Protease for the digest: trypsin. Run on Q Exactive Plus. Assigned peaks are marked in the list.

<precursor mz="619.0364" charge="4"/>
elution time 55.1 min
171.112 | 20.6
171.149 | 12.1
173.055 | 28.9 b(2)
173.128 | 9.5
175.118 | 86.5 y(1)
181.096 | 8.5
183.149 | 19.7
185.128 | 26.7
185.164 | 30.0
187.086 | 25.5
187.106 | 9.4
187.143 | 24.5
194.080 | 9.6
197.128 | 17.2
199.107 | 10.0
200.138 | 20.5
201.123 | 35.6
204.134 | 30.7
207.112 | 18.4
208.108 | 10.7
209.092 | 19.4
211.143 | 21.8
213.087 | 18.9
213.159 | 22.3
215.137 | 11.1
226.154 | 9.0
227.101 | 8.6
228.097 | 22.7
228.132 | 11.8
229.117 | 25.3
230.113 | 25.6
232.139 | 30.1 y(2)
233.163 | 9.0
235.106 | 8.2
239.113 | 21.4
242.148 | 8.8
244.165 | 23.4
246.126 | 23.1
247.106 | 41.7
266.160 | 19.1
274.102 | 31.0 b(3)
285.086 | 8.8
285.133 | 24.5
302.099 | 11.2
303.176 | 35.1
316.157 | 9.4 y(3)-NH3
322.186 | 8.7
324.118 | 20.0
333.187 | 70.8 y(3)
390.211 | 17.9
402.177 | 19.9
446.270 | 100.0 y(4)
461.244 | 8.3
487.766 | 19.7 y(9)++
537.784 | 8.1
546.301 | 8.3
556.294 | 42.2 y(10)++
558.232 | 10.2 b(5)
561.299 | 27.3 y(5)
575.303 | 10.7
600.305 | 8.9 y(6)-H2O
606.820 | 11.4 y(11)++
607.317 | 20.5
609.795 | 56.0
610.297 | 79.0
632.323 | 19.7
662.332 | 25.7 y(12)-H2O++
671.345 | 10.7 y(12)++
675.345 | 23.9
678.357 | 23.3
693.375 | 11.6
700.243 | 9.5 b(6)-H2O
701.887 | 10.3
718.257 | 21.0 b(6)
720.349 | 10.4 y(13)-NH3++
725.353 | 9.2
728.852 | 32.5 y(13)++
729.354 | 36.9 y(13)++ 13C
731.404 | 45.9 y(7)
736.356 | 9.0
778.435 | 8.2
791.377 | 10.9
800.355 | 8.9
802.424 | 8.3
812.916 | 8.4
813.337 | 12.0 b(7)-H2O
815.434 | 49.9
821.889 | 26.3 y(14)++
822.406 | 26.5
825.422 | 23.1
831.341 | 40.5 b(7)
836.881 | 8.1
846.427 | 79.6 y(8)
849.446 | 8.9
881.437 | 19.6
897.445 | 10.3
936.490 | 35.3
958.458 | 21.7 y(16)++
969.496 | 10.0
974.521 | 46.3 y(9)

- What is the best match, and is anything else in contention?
  DGTFHC(+57.02)LWDETHKDIGDLTGR
Chance of being right: 0.99

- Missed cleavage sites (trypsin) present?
  1, namely after K13.

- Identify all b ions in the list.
  b2, b3, b5, b6 and b7.